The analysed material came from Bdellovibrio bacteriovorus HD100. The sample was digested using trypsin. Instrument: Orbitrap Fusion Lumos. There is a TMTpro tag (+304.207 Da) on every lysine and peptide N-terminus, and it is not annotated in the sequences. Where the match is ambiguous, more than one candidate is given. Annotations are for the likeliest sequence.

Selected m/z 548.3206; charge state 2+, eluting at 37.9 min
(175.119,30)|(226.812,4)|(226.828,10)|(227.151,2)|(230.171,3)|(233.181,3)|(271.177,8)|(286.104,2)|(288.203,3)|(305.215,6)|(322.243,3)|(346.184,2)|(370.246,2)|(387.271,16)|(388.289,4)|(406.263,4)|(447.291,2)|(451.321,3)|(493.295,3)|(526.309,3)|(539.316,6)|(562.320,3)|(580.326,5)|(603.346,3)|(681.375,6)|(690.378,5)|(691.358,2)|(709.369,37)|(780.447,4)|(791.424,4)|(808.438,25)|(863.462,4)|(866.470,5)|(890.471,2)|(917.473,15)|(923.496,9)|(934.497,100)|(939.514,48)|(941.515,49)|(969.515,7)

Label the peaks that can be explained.
| m/z | ion |
|---|---|
| 175.119 | y1 +R |
| 288.203 | y2 +L |
| 387.271 | y3 +V |
| 603.346 | y5 +SE |
| 690.378 | y6 +S |
| 406.263 | b1 +T |
| 493.295 | b2 +S |
| 580.326 | b3 +S |
| 709.369 | b4 +E |
| 808.438 | b5 +V |
| 271.177 | y2-NH3 |
| 370.246 | y3-NH3 |
| 562.320 | b3-H2O |
| 691.358 | b4-H2O |
| 681.375 | a4 |
| 780.447 | a5 |
| 539.316 | precursor-H2O²⁺ |
| 305.215 | tag ion |

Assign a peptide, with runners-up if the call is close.
TSSEVLR
Reliability: high